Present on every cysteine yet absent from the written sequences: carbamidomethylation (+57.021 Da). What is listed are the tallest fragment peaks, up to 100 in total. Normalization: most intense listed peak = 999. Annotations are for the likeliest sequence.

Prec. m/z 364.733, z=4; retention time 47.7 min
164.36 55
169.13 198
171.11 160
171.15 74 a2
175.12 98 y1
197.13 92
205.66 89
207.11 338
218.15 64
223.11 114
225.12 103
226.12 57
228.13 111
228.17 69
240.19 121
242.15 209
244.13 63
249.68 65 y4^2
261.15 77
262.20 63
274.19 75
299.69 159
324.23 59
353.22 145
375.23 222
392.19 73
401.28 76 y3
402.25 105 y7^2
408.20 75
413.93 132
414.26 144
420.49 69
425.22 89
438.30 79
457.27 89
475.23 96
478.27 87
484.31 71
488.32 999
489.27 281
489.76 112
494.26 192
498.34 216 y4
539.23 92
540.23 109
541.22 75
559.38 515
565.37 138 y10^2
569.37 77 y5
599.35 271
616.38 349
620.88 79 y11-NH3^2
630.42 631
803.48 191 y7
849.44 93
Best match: VVQVVKPHAPLIR (90%)
Share of listed intensity explained: 13%
Bonds covered: 6 of 12
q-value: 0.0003
Source protein: 28S ribosomal protein S36, mitochondrial (Kgd4, A0A8C2MFV4)
Position in protein: 12-24
Taxon: Cricetulus griseus
Measured neutral mass: 1454.903 Da
Order not fixed by the main ion series: V1-Q3, V4-K6, P7-H8

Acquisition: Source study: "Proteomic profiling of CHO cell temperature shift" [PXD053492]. The sample analysed here came from Cricetulus griseus. The sample: strain: CHO-K1 (monoclonal antibody producing); material: cells; medium: SFM-II; treatment: temperature shift to 31 °C. Protease used: trypsin. MS2 spectra: HCD, acquired on Orbitrap Eclipse.